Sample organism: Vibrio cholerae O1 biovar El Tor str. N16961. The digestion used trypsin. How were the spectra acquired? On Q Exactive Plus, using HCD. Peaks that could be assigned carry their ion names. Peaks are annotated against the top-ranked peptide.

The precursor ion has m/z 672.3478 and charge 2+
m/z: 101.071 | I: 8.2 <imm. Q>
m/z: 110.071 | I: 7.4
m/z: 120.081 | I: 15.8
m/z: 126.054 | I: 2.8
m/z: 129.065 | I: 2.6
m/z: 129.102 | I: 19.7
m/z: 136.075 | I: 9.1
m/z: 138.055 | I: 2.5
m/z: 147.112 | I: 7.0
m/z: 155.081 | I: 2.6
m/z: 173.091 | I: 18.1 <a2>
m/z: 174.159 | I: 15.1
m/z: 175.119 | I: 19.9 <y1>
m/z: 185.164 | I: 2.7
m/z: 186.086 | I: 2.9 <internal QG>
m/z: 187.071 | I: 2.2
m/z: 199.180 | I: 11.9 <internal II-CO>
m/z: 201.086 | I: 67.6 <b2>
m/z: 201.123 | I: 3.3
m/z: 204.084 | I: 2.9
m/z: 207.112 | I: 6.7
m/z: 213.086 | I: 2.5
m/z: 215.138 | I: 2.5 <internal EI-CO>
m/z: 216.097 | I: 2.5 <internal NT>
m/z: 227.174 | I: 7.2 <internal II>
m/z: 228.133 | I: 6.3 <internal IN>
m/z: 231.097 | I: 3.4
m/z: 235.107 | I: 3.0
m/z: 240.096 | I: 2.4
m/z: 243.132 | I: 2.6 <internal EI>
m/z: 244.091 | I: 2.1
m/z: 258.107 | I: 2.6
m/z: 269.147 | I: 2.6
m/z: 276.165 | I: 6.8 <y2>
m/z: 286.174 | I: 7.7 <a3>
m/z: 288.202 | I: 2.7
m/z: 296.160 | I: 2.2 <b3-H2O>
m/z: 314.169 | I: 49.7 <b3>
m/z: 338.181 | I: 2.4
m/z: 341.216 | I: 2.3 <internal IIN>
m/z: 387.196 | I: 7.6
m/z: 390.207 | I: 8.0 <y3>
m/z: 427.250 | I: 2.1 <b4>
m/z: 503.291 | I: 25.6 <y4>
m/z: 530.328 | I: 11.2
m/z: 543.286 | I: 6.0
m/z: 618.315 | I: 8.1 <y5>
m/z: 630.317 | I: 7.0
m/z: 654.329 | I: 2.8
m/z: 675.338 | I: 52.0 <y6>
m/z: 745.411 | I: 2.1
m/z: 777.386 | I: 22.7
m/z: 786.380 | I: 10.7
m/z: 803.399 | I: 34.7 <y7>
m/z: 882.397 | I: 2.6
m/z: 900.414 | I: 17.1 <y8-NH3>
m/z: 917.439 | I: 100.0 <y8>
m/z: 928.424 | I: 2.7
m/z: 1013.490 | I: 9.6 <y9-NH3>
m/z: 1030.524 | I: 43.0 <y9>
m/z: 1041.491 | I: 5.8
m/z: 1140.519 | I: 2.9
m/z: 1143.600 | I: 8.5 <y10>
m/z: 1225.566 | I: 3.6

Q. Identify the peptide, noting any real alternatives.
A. AEIINQGDINTR, probability 0.99

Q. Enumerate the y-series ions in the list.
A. y1, y2, y3, y4, y5, y6, y7, y8, y9 and y10.

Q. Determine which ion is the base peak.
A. For m/z 917.439, the assignment is y8: the last 8 residues (NQGDINTR), charge 1+.